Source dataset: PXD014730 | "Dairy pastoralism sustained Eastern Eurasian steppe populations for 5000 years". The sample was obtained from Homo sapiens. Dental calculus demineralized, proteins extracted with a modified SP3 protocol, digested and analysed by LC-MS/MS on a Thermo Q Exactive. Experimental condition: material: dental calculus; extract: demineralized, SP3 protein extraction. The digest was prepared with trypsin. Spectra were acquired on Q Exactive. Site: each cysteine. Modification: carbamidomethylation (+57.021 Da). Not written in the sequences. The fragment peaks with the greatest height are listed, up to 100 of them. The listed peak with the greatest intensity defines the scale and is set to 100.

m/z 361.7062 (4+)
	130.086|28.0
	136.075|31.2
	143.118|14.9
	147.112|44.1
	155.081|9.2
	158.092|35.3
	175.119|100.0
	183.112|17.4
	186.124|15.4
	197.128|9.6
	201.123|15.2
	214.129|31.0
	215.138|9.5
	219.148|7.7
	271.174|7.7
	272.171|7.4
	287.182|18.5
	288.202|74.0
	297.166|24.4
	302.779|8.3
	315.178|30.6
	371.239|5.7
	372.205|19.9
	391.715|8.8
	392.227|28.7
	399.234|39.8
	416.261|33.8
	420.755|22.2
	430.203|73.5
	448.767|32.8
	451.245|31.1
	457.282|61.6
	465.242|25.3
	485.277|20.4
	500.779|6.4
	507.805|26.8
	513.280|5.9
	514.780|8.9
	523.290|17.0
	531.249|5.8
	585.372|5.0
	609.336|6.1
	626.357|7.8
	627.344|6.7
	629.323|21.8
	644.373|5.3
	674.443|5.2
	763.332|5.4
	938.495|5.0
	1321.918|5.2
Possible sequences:
1. RGTDTLREVQLR [99%]
Precursor mass error: +0.2 ppm
Intensity explained: 66%
Backbone bonds with an ion: 9 of 11
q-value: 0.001
Protein's organism: Homo sapiens
Fragment annotation:
175.119: y1
288.202: y2
430.203: b4
457.282: y7^2
399.234: y3-NH3
158.092: b3^2
416.261: y3
448.767: y7-NH3^2
214.129: b2
315.178: b3
392.227: y6-NH3^2
507.805: y8^2
465.242: b8^2
297.166: b3-H2O
287.182: a3
197.128: int. TL-H2O
215.138: int. TL
514.780: b9^2
391.715: b7-H2O^2
626.357: y5-H2O
271.174: y2-NH3
627.344: y5-NH3
513.280: int. REVQ
531.249: b5
371.239: int. TLR
644.373: y5